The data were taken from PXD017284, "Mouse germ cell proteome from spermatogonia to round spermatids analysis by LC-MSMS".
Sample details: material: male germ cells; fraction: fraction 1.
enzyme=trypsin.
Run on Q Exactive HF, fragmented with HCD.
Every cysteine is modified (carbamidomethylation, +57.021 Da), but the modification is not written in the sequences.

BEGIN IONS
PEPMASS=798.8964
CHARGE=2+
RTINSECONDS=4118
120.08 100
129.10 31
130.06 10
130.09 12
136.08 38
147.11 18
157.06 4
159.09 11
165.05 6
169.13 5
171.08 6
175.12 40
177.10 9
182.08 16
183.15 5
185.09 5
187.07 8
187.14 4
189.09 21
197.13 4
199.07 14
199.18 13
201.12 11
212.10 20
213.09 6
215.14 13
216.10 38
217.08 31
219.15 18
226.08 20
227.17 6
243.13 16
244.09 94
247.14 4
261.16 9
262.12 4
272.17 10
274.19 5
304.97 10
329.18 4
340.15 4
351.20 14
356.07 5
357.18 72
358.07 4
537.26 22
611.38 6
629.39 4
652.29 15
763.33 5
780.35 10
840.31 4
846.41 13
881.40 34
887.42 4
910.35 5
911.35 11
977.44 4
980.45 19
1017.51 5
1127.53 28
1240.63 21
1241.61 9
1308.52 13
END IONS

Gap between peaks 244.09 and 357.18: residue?
For a gap of 113.09, the match is leucine or isoleucine (L/I), with residue mass 113.08.

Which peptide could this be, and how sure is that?
NEILFVTQDGEGFK (very high, 99%)

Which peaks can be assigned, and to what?
120.08 → F immonium
129.10 → y1-H2O
130.09 → y1-NH3
147.11 → y1
187.07 → internal GE
199.18 → internal IL-CO
201.12 → internal VT
215.14 → internal EI-CO
216.10 → a2
219.15 → internal FV-CO
226.08 → b2-H2O
227.17 → internal IL
243.13 → internal EI
244.09 → b2
247.14 → internal FV
261.16 → internal LF
329.18 → a3
340.15 → b3-NH3
351.20 → y3
357.18 → b3
537.26 → y5
652.29 → y6
763.33 → y7-NH3
780.35 → y7
881.40 → y8
1127.53 → y10
1240.63 → y11

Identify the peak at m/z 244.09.
Peak at m/z 244.09, assigned b2: the first 2 residues (NE), charge 1+.

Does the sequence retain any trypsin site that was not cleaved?
There are none.